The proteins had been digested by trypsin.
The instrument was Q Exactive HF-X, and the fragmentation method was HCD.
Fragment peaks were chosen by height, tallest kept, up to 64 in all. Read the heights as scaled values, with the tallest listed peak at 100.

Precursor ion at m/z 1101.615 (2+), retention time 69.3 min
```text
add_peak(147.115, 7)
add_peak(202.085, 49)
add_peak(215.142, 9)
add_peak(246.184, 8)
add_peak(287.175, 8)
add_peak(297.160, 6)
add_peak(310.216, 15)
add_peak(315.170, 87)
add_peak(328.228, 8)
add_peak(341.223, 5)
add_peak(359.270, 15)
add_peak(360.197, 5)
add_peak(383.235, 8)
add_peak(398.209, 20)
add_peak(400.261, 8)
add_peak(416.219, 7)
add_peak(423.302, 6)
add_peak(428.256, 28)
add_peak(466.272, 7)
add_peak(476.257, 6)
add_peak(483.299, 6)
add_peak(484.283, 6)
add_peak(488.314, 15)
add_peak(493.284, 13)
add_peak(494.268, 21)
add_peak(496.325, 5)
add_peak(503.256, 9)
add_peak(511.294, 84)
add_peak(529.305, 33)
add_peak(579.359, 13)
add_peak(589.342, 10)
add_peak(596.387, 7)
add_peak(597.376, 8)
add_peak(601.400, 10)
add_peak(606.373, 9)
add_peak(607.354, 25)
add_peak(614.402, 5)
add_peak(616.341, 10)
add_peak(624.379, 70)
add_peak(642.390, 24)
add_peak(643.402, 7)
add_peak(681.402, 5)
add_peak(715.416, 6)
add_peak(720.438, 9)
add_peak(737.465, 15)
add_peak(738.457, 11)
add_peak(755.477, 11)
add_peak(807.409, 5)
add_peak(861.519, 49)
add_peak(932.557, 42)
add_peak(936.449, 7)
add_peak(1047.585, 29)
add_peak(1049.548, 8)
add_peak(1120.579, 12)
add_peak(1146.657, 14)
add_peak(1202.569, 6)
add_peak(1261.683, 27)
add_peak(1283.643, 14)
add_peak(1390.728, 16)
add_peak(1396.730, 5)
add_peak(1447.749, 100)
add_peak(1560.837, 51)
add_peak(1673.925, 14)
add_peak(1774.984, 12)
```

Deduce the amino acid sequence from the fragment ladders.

The precursor sits at m/z 1101.615 with charge 2+, so the neutral mass is 2201.215 Da.

y series, read from the C-terminus, starting from water plus a proton (19.018):
y1 147.115: +128.097 = K
y2 246.184: +99.069 = V
y3 359.270: +113.086 = L/I
y4 488.314: +129.044 = E
y5 601.400: +113.086 = L/I
y7 861.519: +260.119 = a gap (could be L/I + M(+15.99), or P + Y, in either order)
y8 932.557: +71.038 = A
y9 1047.585: +115.028 = D
y10 1146.657: +99.072 = V
y11 1261.683: +115.026 = D
y12 1390.728: +129.045 = E
y13 1447.749: +57.021 = G
y14 1560.837: +113.088 = L/I
y15 1673.925: +113.088 = L/I
y16 1774.984: +101.059 = T
Subtract the last y ion from the whole peptide (MH+): 427.24 = a gap (residues unknown)

b series, read from the N-terminus, beginning at a proton (1.007):
b2 202.085: +201.078 = a gap (could be N + S, in either order)
b3 315.170: +113.085 = L/I
b4 428.256: +113.086 = L/I
b5 529.305: +101.049 = T
b6 642.390: +113.085 = L/I
b7 755.477: +113.087 = L/I

Putting the steps together: [gap 201.078]LLTLLGEDVDA[gap 260.119]LELVK. This is not a full sequence. L is written for L/I.

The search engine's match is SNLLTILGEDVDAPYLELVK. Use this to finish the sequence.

201.078 Da is SN, whose residues add up to 201.075.
260.119 Da is PY, whose residues add up to 260.116.
The peptide's calculated mass is 2201.183 Da.

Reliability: near certain
Assigned peaks:
| m/z | ion |
|---|---|
| 147.115 | y1+ |
| 246.184 | y2+ |
| 359.270 | y3+ |
| 488.314 | y4+ |
| 601.400 | y5+ |
| 861.519 | y7+ |
| 932.557 | y8+ |
| 1047.585 | y9+ |
| 1146.657 | y10+ |
| 1261.683 | y11+ |
| 1390.728 | y12+ |
| 1447.749 | y13+ |
| 1560.837 | y14+ |
| 1673.925 | y15+ |
| 1774.984 | y16+ |
| 202.085 | b2+ |
| 315.170 | b3+ |
| 428.256 | b4+ |
| 529.305 | b5+ |
| 642.390 | b6+ |
| 755.477 | b7+ |
| 297.160 | b3-H2O+ |
| 511.294 | b5-H2O+ |
| 624.379 | b6-H2O+ |
| 737.465 | b7-H2O+ |
| 287.175 | a3+ |
| 400.261 | a4+ |
| 215.142 | internal LT |
| 310.216 | internal LLT-H2O |
| 328.228 | internal LLT |
| 341.223 | internal NLL |
| 503.256 | internal PYLE |
| 616.341 | internal PYLEL |
| 715.416 | internal PYLELV |